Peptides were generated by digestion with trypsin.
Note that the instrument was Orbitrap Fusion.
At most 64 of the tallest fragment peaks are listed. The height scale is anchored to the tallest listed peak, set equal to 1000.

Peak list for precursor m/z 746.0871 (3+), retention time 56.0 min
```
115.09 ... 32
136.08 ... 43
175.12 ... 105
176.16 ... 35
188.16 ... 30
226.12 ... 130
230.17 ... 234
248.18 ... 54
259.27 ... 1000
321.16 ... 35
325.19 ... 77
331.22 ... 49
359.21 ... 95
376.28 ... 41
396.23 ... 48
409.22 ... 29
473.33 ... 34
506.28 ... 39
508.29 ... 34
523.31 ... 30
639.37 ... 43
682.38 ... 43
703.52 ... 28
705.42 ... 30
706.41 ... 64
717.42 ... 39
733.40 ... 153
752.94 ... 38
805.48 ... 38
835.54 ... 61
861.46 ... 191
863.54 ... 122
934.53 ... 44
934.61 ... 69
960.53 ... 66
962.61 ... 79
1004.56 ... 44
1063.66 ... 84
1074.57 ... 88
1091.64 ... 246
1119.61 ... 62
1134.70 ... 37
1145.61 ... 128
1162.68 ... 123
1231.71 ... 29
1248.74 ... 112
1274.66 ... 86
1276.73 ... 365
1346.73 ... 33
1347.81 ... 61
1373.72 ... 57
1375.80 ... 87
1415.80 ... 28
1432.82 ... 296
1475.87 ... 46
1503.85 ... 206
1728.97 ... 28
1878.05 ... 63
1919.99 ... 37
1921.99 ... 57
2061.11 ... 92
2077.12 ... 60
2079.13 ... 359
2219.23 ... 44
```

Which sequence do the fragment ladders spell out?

Precursor m/z 746.0871, charge 3+, neutral mass 2235.239 Da.

y series, read from the C-terminus, starting from water plus a proton (19.018):
y1 175.12: +156.10 = R
y3 409.22: +234.10 = a gap, perhaps A + Y, or F + S, or H + P
y4 508.29: +99.07 = V
y6 733.40: +225.11 = a gap, perhaps P + Q
y ion 861.46: +128.06 = a gap, perhaps Q, or A + G
y ion 960.53: +99.07 = V
y ion 1074.57: +114.04 = N
y ion 1145.61: +71.04 = A
y ion 1274.66: +129.05 = E
y ion 1373.72: +99.06 = V
y ion 1878.05: +504.33 = a gap, perhaps F + K(+229.16)
Whole peptide (MH+) minus the last y ion: 358.20 = E with the terminal +229.16

Reading the b ions from the N-terminus, with a proton (1.007) as the start:
b1 359.21: +358.20 = E with the terminal +229.16
b2 506.28: +147.07 = F
b3 863.54: +357.26 = K(+229.16)
b4 962.61: +99.07 = V
b ion 1276.73: +314.12 = a gap, perhaps Q + W
b ion 1375.80: +99.07 = V
b ion 1432.82: +57.02 = G
b ion 1503.85: +71.03 = A
b ion 1728.97: +225.12 = a gap, perhaps P + Q

That gives [TMT6plex]-EFK[TMT6plex]VEANVGA<gap 225.12>V<gap 234.10>R; these steps do not settle the rest.

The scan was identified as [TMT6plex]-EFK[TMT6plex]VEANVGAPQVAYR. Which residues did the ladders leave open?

225.12 = PQ (calculated 225.111)
234.10 = AY (calculated 234.100)
Calculated mass 2235.242 Da; observed 2235.239 Da.

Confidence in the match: almost certain
Ions assigned: 175.12 y1, 409.22 y3, 508.29 y4, 733.40 y6, 861.46 y8, 960.53 y9, 1074.57 y10, 1145.61 y11, 1274.66 y12, 1373.72 y13, 1878.05 y15, 359.21 b1, 506.28 b2, 863.54 b3, 962.61 b4, 1276.73 b7, 1375.80 b8, 1432.82 b9, 1503.85 b10, 1728.97 b12, 321.16 y2-NH3, 1415.80 b9-NH3, 331.22 a1, 835.54 a3, 934.61 a4, 1248.74 a7, 1347.81 a8, 1475.87 a10, 226.12 int(PQ), 325.19 int(PQV), 396.23 int(APQV), 136.08 Imm-Y, 230.17 tag ion